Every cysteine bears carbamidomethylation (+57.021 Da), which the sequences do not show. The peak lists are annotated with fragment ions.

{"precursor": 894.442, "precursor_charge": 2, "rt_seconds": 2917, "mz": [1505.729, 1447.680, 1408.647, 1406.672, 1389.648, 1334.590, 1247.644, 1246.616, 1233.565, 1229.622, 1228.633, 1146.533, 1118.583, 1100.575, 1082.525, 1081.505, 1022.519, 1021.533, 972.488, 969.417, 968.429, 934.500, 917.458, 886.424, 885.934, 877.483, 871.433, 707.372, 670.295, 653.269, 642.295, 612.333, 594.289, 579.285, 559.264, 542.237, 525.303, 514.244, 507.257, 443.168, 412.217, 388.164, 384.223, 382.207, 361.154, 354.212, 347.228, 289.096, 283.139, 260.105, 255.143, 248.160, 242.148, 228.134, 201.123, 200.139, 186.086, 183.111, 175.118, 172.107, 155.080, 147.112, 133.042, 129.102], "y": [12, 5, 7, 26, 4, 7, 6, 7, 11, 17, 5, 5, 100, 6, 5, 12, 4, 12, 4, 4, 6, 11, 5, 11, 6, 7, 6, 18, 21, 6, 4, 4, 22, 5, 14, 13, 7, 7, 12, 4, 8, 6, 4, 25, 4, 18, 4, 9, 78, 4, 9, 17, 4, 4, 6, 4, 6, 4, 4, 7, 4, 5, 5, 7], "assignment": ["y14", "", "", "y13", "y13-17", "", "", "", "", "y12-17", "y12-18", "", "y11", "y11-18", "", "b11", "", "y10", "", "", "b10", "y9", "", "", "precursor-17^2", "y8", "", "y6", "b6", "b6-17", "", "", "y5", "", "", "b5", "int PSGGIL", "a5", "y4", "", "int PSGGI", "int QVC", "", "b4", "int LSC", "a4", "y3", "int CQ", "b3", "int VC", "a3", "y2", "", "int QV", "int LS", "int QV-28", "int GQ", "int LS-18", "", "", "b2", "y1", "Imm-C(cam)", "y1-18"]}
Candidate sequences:
1. PGQVCQPSGGILSCVTK (99%)
Modifications: only the fixed ones
Chemical formula: C74H126N22O25S2
Calculated monoisotopic mass: 1786.8706 Da
Bonds covered: 15 of 16
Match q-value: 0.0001
Protein's organism: Homo sapiens

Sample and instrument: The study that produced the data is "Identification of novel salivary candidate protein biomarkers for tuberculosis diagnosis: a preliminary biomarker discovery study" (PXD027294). Biological source: Homo sapiens. Recorded for this sample: material: saliva. Peptides were generated by digestion with trypsin. The measurements used Q Exactive as the mass spectrometer and HCD for fragmentation.